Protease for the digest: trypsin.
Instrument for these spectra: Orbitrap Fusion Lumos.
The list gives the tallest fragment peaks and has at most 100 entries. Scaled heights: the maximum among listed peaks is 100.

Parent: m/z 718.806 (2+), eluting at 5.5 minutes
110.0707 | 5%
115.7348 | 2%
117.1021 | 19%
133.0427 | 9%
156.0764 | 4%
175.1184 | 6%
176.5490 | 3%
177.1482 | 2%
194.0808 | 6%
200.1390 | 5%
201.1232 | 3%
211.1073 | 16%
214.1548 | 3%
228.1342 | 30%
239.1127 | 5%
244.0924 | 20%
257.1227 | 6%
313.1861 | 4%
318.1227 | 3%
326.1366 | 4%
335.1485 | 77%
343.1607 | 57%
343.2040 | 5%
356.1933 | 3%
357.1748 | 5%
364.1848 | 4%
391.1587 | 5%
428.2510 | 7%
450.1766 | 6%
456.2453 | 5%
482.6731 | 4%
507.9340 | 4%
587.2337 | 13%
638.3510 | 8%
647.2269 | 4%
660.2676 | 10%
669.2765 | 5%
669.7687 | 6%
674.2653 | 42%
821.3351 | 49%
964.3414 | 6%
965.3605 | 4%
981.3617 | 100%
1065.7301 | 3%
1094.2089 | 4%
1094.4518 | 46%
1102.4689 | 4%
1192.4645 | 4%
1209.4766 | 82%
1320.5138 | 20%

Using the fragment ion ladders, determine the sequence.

A precursor at m/z 718.806 with charge 2+ means a neutral mass of 1435.597 Da.

The y series goes from the C-terminus, and its starting value is water plus a proton (19.018):
y1 175.1184: +156.1006 = R
y2 335.1485: +160.0301 = C(+57.02)
y3 450.1766: +115.0281 = D
y4 587.2337: +137.0571 = H
y5 674.2653: +87.0316 = S
y6 821.3351: +147.0698 = F
y7 981.3617: +160.0266 = C(+57.02)
y8 1094.4518: +113.0901 = L/I
y9 1209.4766: +115.0248 = D
Subtract the last y ion from the whole peptide (MH+): 227.13 = a gap that fits A + R, or L/I + N, or Q + V (order open)

Reading from the N-terminal end, the b series starts at a proton (1.007):
b2 228.1342: +227.1269 = a gap that fits A + R, or L/I + N, or Q + V (order open)
b3 343.1607: +115.0265 = D
b4 456.2453: +113.0846 = L/I
b(n) 1102.4689: +646.2236 = unidentified residues
Delta mass, final b ion to full peptide (MH+ minus water): 316.13 = a gap that fits C(+57.02) + R (order open)

From these steps alone: [gap 227.1269]DLC(cam)FSHDC(cam)R. L is written for L/I.

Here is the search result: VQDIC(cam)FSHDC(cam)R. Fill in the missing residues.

Gap 227.1269 -> VQ (227.127)
The whole peptide comes to 1435.597 Da, against 1435.597 measured.

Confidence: firm, 99%
Peak identities: 981.36 is y7 | 1209.48 is y9 | 335.15 is y2 | 343.16 is b3 | 821.34 is y6 | 1094.45 is y8 | 674.27 is y5 | 228.13 is b2 | 244.09 is internal QD | 1320.51 is y10-NH3 | 211.11 is b2-NH3 | 587.23 is y4 | 660.27 is y10-H2O++ | 133.04 is immonium C(cam) | 428.25 is a4 | 175.12 is y1 | 964.34 is y7-NH3 | 450.18 is y3 | 669.28 is y10++ | 357.17 is internal QDI | 110.07 is immonium H | 456.25 is b4 | 200.14 is a2 | 326.14 is b3-NH3 | 1192.46 is y9-NH3 | 482.67 is y7-NH3++ | 1102.47 is b9 | 318.12 is y2-NH3